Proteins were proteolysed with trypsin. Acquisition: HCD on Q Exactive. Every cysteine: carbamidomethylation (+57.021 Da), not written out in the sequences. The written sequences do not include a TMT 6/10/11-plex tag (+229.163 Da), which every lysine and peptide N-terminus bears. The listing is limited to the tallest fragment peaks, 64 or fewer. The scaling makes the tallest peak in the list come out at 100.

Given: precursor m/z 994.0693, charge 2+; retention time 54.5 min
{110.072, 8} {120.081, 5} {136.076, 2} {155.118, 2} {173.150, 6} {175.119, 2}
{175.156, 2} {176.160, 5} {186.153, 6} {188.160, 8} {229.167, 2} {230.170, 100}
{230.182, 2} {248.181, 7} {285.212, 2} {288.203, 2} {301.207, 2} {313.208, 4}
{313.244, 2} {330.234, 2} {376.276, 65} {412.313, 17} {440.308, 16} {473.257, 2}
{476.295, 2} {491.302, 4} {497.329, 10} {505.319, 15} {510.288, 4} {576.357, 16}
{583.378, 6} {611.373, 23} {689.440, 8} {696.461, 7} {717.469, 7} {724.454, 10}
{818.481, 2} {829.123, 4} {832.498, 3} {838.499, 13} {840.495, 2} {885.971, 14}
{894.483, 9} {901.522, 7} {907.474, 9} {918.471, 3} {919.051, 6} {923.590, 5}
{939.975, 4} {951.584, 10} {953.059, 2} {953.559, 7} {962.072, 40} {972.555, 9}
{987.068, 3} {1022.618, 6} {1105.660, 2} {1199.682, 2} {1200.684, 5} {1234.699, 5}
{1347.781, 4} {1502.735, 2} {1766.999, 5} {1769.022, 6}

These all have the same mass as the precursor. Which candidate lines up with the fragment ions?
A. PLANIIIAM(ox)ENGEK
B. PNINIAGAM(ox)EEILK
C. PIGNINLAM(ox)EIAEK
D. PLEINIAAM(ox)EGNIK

It is C, PIGNINLAM(ox)EIAEK. Tally of matched b and y ions: 3 for A, 1 for B, 12 for C and 2 for D.

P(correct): 0.99
Peak labels: 376.276 y1, 505.319 y2, 576.357 y3, 689.440 y4, 818.481 y5, 440.308 b2, 497.329 b3, 611.373 b4, 724.454 b5, 838.499 b6, 951.584 b7, 1022.618 b8, 901.522 y6-CH4SO, 972.555 y7-CH4SO, 1199.682 y9-CH4SO, 1105.660 b9-CH4SO, 1234.699 b10-CH4SO, 1347.781 b11-CH4SO, 412.313 a2, 583.378 a4, 696.461 a5, 923.590 a7, 962.072 prec-CH4SO++, 230.170 tag ion